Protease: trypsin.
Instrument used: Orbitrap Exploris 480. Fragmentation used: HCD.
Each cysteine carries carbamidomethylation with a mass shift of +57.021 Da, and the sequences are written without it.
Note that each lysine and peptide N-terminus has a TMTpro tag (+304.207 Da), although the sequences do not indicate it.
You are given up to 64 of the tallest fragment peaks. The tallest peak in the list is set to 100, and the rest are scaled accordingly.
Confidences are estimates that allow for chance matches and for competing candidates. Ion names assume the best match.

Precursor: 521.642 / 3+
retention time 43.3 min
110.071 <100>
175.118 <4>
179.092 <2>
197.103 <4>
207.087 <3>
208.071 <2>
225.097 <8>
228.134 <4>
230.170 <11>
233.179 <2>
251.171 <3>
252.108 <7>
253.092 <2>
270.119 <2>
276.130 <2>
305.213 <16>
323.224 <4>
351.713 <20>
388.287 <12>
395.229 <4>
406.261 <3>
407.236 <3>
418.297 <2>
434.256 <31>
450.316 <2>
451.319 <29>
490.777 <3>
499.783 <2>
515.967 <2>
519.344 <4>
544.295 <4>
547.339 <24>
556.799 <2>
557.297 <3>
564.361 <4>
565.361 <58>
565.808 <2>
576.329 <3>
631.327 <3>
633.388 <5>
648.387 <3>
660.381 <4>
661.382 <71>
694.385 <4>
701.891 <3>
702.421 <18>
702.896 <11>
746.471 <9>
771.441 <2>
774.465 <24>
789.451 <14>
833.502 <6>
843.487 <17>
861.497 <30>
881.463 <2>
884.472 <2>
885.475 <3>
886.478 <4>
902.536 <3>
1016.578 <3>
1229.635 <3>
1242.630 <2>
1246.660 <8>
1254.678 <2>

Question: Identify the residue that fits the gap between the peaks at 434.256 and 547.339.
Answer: Gap 113.083: leucine or isoleucine (L/I), residue mass 113.084.

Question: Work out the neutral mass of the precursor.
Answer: The expression (m/z − 1.00728) × 3 evaluates to 1561.904 Da.

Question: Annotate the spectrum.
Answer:
451.319  y1 +K
565.361  y2 +N
702.421  y3 +H
351.713  y3(2+)
789.451  y4 +S
395.229  y4(2+)
902.536  y5 +L
1016.578  y6 +N
434.256  b1 +E
547.339  b2 +I
661.382  b3 +N
774.465  b4 +L
861.497  b5 +S
499.783  b6(2+) +H
556.799  b7(2+) +N
771.441  y4-H2O
843.487  b5-H2O
490.777  b6-H2O(2+)
406.261  a1
519.344  a2
633.388  a3
746.471  a4
833.502  a5
515.967  precursor-NH3(3+)
197.103  int. SH-CO
207.087  int. SH-H2O
225.097  int. SH
228.134  int. IN
252.108  int. HN
110.071  imm(H)
305.213  cleaved tag

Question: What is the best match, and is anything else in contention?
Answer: EINLSHNK (high, 99%)

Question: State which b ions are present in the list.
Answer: b1, b2, b3, b4, b5, b6 and b7.

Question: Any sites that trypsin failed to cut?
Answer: None present.